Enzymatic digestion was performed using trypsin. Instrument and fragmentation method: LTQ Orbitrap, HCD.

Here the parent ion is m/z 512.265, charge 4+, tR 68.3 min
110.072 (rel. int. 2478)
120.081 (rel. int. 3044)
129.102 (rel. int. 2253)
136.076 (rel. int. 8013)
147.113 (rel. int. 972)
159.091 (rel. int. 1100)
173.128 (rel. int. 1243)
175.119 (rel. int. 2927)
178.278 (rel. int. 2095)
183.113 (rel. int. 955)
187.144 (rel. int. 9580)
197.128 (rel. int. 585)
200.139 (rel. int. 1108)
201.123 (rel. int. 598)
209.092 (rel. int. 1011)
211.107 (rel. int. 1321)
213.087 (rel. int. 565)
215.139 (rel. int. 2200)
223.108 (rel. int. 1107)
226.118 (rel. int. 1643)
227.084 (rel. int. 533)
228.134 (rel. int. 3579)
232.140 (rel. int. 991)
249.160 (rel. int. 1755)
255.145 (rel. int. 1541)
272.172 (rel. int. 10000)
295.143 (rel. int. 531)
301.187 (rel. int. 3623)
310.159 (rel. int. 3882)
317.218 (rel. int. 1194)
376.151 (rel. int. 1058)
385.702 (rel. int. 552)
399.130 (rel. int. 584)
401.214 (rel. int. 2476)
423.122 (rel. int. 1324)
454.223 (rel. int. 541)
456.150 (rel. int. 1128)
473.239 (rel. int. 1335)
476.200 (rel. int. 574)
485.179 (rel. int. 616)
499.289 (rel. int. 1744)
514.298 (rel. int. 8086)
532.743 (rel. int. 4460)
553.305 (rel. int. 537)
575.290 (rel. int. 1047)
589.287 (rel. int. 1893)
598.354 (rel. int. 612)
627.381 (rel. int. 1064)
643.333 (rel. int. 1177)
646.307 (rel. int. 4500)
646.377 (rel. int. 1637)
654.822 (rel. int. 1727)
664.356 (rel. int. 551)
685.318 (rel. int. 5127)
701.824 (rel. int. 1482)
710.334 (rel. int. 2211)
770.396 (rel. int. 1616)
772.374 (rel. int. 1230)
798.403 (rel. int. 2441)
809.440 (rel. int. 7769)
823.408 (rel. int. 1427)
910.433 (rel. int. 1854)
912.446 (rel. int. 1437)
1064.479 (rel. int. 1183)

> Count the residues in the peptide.
Residue count: 16.

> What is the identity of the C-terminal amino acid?
Arginine, symbol R.

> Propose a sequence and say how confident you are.
LYSDRHYELNQLLEPR
Chance of being right: 98%

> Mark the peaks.
y2 (272.172), y4 (514.298), imm. Y (136.076), b10²⁺ (646.307), b8²⁺ (532.743), int LN (228.134), y1 (175.119), imm. H (110.072), y3 (401.214), b11²⁺ (710.334), b9²⁺ (589.287), a2 (249.160), y2-NH3 (255.145), b11-NH3²⁺ (701.824), b6 (772.374), b8 (1064.479), int LN-CO (200.139), y5 (627.381)

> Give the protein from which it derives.
Nuclear pore complex protein Nup98-Nup96 (Nup98, Q6PFD9), residues 1497 to 1512.

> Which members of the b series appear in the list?
b6, b8, b9, b10 and b11.